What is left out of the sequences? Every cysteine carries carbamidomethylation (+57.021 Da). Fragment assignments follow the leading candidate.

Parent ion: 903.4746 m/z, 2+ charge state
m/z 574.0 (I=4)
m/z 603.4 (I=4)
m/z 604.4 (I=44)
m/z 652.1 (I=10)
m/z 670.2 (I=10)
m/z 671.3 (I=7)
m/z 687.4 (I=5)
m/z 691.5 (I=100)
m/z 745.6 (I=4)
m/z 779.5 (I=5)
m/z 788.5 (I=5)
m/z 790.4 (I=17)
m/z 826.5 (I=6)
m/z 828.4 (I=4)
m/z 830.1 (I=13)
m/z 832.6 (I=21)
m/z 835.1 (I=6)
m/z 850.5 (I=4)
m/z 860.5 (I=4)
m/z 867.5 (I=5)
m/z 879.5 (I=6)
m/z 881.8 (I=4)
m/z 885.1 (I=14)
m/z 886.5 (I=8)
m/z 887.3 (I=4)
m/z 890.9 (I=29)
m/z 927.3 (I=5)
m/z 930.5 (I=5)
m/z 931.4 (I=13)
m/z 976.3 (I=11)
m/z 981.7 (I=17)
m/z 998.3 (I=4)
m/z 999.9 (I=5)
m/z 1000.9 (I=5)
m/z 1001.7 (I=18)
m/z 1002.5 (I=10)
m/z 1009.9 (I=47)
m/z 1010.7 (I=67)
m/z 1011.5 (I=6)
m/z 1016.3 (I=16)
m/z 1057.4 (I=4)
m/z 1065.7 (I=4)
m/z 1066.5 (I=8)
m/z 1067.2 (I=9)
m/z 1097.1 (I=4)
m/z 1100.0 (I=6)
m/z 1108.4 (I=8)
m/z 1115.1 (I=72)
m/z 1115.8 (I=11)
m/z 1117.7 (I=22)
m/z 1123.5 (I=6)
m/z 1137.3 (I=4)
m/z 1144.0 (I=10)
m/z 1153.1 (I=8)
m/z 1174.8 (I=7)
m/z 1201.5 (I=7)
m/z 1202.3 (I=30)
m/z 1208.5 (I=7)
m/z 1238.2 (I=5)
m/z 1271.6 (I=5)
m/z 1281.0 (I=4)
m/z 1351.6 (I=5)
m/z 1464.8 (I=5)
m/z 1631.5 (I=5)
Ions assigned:
y_5	604.4
y_6 +S	691.5
y_7 +V	790.4
y_8 +W	976.3
y_9 +F	1123.5
y_11 +LD	1351.6
y_12 +L	1464.8
b_8	1016.3
b_9 +V	1115.8
a_11	1271.6
Possible sequences:
  ELVLLDFWVSPFGQR [0.99]
Modified residues: none | Chemical formula: C87H128N20O22 | Theoretical neutral mass: 1804.9512 Da | Precursor error: -9.2 ppm | Taxon: Oryza sativa | Residues whose order the peaks leave open: E1-V3, L5-D6, P11-R15

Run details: The sample derives from Oryza sativa. Sample details: material: undifferentiated cultured cells; extract: tryptic digest; fraction: IEF fraction 1. Protein cleavage by trypsin. Mass spectrometer used: LTQ Orbitrap. Low-resolution MS/MS; allow 0.5 m/z on fragment masses.